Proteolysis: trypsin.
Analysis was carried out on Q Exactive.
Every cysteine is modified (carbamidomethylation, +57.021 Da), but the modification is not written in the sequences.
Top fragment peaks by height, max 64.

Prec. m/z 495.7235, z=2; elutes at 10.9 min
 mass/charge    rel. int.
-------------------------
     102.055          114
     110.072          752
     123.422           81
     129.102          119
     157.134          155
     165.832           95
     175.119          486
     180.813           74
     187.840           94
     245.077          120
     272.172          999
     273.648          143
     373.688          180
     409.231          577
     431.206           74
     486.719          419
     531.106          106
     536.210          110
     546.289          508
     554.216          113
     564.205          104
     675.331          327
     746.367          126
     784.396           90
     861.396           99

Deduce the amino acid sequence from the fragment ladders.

Neutral mass 989.432 Da (precursor m/z 495.7235, 2+).

y series, C-terminal end first, starting from the mass of water plus a proton (19.018):
y1 175.119: +156.101 = R
y2 272.172: +97.053 = P
y3 409.231: +137.059 = H
y4 546.289: +137.058 = H
y5 675.331: +129.042 = E
y6 746.367: +71.036 = A
y7 861.396: +115.029 = D
From: last y ion; to: whole peptide (MH+); difference: 129.04 = E

The match is EDAEHHPR (calculated mass 989.432 Da).

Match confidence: very strong
Ions assigned:
- 102.055: a1
- 110.072: imm. H
- 175.119: y1
- 245.077: b2
- 272.172: y2
- 273.648: y4^2+
- 373.688: y6^2+
- 409.231: y3
- 431.206: y7^2+
- 486.719: precursor-H2O^2+
- 546.289: y4
- 564.205: b5-H2O
- 675.331: y5
- 746.367: y6
- 861.396: y7